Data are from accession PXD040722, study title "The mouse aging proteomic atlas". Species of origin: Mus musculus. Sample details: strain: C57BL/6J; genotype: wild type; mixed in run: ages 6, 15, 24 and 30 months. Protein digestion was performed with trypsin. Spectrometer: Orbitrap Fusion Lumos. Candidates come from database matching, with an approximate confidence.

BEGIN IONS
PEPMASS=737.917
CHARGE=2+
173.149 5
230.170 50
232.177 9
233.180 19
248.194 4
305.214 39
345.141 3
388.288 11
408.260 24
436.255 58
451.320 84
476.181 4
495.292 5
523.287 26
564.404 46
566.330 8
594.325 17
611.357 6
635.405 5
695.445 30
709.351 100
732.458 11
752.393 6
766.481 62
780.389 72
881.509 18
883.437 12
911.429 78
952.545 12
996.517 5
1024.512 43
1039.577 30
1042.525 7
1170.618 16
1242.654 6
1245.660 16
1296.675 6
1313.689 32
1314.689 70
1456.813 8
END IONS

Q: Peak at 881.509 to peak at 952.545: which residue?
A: gap=71.036; residue=alanine (A); residue mass=71.037

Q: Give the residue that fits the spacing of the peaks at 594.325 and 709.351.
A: gap=115.026; residue=aspartate (D); residue mass=115.027

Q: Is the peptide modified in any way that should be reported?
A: Yes. Reportable: a TMTpro tag on the N-terminus and a TMTpro tag on K8.

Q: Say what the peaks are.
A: y1 +K(tmtpro) at 451.32; y2 +L at 564.40; y3 +M at 695.45; y4 +A at 766.48; y5 +D at 881.51; y6 +A at 952.55; y7 +S at 1039.58; b1 +(tmtpro)-M at 436.26; b2 +S at 523.29; b3 +A at 594.33; b4 +D at 709.35; b5 +A at 780.39; b6 +M at 911.43; b7 +L at 1024.51; a1 at 408.26; a2 at 495.29; a3 at 566.33; a5 at 752.39; a6 at 883.44; a7 at 996.52; internal SADA at 345.14; tag ion at 305.21

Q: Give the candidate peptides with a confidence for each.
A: (tmtpro)-MSADAMLK(tmtpro) (very high)

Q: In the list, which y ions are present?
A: y1, y2, y3, y4, y5, y6 and y7.